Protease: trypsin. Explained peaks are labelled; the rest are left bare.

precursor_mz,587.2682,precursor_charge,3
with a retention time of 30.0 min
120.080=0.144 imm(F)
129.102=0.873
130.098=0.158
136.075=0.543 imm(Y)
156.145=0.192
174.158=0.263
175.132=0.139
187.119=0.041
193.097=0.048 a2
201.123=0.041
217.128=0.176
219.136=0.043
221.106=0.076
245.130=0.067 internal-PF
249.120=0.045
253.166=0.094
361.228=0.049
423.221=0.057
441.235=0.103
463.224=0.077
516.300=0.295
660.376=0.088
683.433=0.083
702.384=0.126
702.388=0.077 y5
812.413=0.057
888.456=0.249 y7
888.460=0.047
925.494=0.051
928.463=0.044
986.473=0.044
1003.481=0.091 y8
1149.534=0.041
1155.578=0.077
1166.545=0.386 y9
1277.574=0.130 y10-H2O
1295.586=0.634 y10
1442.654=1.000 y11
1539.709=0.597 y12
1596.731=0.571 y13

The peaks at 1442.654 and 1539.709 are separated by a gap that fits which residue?
Peak-to-peak difference 97.055; matches proline (P), residue mass 97.053.

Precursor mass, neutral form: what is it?
1758.783 Da, obtained as 3 × (m/z − 1.00728).

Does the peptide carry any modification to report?
Nope.

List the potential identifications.
- YGPFEYDADEELRR 99%

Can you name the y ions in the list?
y5, y7, y8, y9, y10, y11, y12 and y13.

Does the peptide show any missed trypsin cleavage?
Yes: after R13 (1 in all).